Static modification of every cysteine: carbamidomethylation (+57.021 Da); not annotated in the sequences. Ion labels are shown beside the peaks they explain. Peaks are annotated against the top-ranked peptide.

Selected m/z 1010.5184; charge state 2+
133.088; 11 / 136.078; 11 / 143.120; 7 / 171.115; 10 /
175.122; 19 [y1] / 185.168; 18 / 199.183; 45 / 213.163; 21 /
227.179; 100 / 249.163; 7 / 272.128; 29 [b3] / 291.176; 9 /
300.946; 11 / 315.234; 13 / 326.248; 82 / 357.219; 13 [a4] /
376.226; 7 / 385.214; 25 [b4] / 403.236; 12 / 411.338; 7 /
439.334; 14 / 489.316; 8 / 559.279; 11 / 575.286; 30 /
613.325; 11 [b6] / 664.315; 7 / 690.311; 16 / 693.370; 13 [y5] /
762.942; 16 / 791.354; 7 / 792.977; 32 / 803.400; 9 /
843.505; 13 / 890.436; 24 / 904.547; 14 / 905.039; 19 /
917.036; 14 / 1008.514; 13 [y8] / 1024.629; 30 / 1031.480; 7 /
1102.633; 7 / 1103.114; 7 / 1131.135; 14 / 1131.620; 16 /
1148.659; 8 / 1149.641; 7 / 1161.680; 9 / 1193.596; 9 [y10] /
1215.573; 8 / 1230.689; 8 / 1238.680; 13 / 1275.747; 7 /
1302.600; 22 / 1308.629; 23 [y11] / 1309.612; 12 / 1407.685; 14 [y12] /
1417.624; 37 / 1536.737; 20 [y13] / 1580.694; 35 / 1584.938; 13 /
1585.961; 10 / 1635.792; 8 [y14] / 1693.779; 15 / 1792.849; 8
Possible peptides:
- DVGLVEVDNASEVFLEER [90%]
Molecular formula: C87H138N22O33
Calculated monoisotopic mass: 2018.9797 Da
Bond coverage: 9 of 17
Taxon: Brochothrix thermosphacta
Measured neutral mass: 2019.022 Da

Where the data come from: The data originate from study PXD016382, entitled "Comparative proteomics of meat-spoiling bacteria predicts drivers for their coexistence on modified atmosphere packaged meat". Sample details: material: bacterial cells; medium: meat simulation medium; time: exponential growth phase. Digested with trypsin. Recorded with HCD fragmentation (instrument: Q Exactive HF-X).